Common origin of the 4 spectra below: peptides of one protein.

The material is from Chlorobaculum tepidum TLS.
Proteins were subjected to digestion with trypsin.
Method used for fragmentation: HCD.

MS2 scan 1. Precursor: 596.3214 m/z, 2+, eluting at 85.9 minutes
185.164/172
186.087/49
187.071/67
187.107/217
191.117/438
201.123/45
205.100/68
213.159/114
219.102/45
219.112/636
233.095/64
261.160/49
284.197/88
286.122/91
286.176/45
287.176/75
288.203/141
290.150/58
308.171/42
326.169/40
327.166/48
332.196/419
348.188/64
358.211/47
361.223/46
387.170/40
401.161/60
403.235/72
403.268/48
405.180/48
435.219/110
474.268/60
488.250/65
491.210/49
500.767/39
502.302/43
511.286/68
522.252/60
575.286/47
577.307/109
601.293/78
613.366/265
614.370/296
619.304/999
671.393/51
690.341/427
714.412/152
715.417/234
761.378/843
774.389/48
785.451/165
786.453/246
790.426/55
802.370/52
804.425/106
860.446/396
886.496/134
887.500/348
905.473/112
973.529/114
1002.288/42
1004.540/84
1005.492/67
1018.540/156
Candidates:
  AFLVAAPSSGSGK (99%)
Peaks accounted for:
* 185.164 = int. LV-CO
* 187.107 = y(2)-NH3
* 191.117 = a(2)
* 213.159 = int. LV
* 219.112 = b(2)
* 261.160 = int. FL
* 284.197 = int. LVA
* 327.166 = int. AAPS
* 332.196 = b(3)
* 348.188 = y(4)
* 435.219 = y(5)
* 502.302 = b(5)
* 522.252 = y(6)
* 601.293 = y(7)-H2O
* 619.304 = y(7)
* 690.341 = y(8)
* 761.378 = y(9)
* 860.446 = y(10)
* 973.529 = y(11)
Probable second peptide in the scan: ATMTATPVELR, 2+, precursor 595.32. Ions: y(2) 288.203, b(4) 405.180, y(5) 613.366, y(6) 714.412, y(7) 785.451, y(8) 886.496

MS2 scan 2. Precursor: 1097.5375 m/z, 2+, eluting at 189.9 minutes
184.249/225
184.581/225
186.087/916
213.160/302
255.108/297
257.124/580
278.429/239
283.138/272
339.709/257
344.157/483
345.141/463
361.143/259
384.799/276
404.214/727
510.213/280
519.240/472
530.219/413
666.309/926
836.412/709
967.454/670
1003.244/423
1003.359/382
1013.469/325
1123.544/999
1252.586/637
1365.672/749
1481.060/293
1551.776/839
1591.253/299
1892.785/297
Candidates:
  NAASADISVIEGVMGLFDGAEK (99%)
Peaks accounted for:
* 186.087 = b(2)
* 213.160 = int. VI
* 257.124 = b(3)
* 344.157 = b(4)
* 345.141 = int. ASAD
* 404.214 = y(4)
* 519.240 = y(5)
* 530.219 = b(6)
* 666.309 = y(6)
* 836.412 = y(8)
* 967.454 = y(9)
* 1123.544 = y(11)
* 1252.586 = y(12)
* 1365.672 = y(13)
* 1551.776 = y(15)

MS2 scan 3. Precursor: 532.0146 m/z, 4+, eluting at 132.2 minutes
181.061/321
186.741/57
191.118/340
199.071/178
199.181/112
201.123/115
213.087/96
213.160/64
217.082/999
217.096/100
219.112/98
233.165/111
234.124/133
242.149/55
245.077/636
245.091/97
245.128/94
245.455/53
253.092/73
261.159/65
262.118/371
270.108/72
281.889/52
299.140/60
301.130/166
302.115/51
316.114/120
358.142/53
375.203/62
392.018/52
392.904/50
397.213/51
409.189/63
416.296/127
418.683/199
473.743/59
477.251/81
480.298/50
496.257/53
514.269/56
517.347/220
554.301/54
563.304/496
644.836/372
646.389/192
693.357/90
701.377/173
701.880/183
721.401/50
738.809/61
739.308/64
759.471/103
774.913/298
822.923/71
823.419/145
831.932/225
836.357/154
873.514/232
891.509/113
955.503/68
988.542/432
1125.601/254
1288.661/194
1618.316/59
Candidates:
  DEAFNFIYHDNLETLKR (99%)
Peaks accounted for:
* 191.118 = int. AF-CO
* 217.082 = a(2)
* 219.112 = int. AF
* 233.165 = int. FI-CO
* 234.124 = int. FN-CO
* 245.077 = b(2)
* 253.092 = int. HD
* 261.159 = int. FI
* 262.118 = int. FN
* 301.130 = int. YH
* 316.114 = b(3)
* 375.203 = int. NFI
* 409.189 = int. FNF
* 416.296 = y(3)
* 517.347 = y(4)
* 554.301 = y(9)-H2O++
* 563.304 = y(9)++
* 644.836 = y(10)++
* 646.389 = y(5)
* 701.377 = y(11)++
* 701.880 = y(11)++ 13C
* 759.471 = y(6)
* 774.913 = y(12)++
* 822.923 = y(13)-H2O++
* 823.419 = y(13)-NH3++
* 831.932 = y(13)++
* 873.514 = y(7)
* 988.542 = y(8)
* 1125.601 = y(9)
* 1288.661 = y(10)

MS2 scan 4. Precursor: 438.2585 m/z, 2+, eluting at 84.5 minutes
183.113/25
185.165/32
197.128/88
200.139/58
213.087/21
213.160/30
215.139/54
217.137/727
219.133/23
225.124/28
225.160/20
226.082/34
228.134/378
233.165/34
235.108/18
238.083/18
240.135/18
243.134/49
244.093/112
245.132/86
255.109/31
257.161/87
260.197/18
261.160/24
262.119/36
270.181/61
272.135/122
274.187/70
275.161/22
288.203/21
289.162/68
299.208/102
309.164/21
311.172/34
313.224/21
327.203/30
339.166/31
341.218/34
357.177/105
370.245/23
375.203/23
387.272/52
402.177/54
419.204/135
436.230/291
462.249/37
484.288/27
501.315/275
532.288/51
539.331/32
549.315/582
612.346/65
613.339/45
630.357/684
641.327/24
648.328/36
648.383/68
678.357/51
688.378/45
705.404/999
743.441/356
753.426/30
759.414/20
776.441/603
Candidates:
  VAGVIFNR (99%)
Peaks accounted for:
* 185.165 = int. VI-CO
* 200.139 = a(3)
* 213.160 = int. VI
* 228.134 = b(3)
* 233.165 = int. IF-CO
* 261.160 = int. IF
* 262.119 = int. FN
* 270.181 = int. GVI
* 272.135 = y(2)-NH3
* 275.161 = y(4)++
* 289.162 = y(2)
* 299.208 = a(4)
* 327.203 = b(4)
* 341.218 = int. AGVI
* 375.203 = int. IFN
* 419.204 = y(3)-NH3
* 436.230 = y(3)
* 532.288 = y(4)-NH3
* 549.315 = y(4)
* 648.383 = y(5)
* 688.378 = y(6)-NH3
* 705.404 = y(6)
* 759.414 = y(7)-NH3
* 776.441 = y(7)
Probable second peptide in the scan: MLENIVR, 2+, precursor 437.74. Ions: b(2) 245.132, y(2) 274.187, y(3) 387.272, y(4) 501.315, y(5) 630.357, y(6) 743.441

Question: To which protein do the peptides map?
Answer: Cobyrinate a,c-diamide synthase (cbiA-1, Q8KDW5).

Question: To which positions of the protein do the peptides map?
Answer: AFLVAAPSSGSGK (20-32), NAASADISVIEGVMGLFDGAEK (98-119), VAGVIFNR (164-171), DEAFNFIYHDNLETLKR (269-285).

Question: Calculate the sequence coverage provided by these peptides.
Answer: Coverage by residue: 60 of 459 (13%).